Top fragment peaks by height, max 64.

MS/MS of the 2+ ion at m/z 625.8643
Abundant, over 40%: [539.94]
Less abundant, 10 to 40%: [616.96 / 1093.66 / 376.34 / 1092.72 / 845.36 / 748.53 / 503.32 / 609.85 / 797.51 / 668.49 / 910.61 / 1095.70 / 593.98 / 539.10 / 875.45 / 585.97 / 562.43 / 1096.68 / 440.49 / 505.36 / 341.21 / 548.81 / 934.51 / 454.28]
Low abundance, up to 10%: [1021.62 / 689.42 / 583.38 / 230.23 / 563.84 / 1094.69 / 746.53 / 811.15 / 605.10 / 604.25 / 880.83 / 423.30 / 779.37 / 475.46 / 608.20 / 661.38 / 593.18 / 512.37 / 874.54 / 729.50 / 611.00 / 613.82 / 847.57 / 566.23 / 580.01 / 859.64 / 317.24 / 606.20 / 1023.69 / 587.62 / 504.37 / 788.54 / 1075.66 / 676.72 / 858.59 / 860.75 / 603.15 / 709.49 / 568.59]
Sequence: NLLLEYEK[TMT6plex]
Probability correct: 99%
Modifications: a TMT 6/10/11-plex tag on K8
Elemental formula: C55[13C]4H96N11[15N]O17
Cleavages seen: 6 of 7
From protein: GRIP and coiled-coil domain-containing protein 2 (GCC2, Q8IWJ2)
Taxon: Homo sapiens
Measured neutral mass: 1249.714 Da
Labelled peaks: 376.34: y1; 505.36: y2; 668.49: y3; 797.51: y4; 910.61: y5; 1023.69: y6; 512.37: y6++; 341.21: b3; 454.28: b4; 583.38: b5; 746.53: b6; 875.45: b7; 779.37: y4-H2O; 729.50: b6-NH3; 858.59: b7-NH3; 847.57: a7; 616.96: precursor-H2O++

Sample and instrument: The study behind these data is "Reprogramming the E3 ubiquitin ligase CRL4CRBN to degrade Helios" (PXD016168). Organism(s): Homo sapiens. Conditions of this sample: run type: fraction series; strain: Jurkat; material: cells; health: T-cell acute lymphoblastic leukemia cell line; time: 4 hours; tmt channels: vehicle (DMSO) x3, ALV1 1 µM, ALV2 1 µM; fraction: 19. Proteolytic enzyme: trypsin. MS instrument: Orbitrap Fusion Lumos | fragmentation: CID. Fragment tolerance: 0.5 m/z.